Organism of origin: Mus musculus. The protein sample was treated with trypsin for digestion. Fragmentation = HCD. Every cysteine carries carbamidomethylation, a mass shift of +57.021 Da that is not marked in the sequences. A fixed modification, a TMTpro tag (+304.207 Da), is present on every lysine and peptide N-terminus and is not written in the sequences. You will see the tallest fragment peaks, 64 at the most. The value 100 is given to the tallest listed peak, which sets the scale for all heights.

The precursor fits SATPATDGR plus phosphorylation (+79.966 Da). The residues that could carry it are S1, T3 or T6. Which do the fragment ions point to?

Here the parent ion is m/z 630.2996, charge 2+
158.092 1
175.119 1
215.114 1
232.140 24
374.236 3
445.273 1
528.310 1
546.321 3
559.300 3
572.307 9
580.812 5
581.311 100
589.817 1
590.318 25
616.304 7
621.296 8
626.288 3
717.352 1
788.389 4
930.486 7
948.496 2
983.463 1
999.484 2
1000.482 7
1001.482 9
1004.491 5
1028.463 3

Looking at y7 at 717.352 and y8 at 788.389, the match is with S1, not with T3. For y6 at 616.304, y7 at 717.352 and y8 at 788.389, S1 gives a match and placement on T6 gives none. The modified residue is S1: S(ph)ATPATDGR.

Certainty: 99%
Peak annotations:
  158.092 y1-NH3
  175.119 y1
  215.114 y2-NH3
  232.140 y2
  445.273 b2-H3PO4
  546.321 b3-H3PO4
  581.311 precursor-H3PO4²⁺
  616.304 y6
  621.296 precursor-H2O²⁺
  626.288 b3-H2O
  717.352 y7
  788.389 y8
  930.486 b7-H3PO4
  1028.463 b7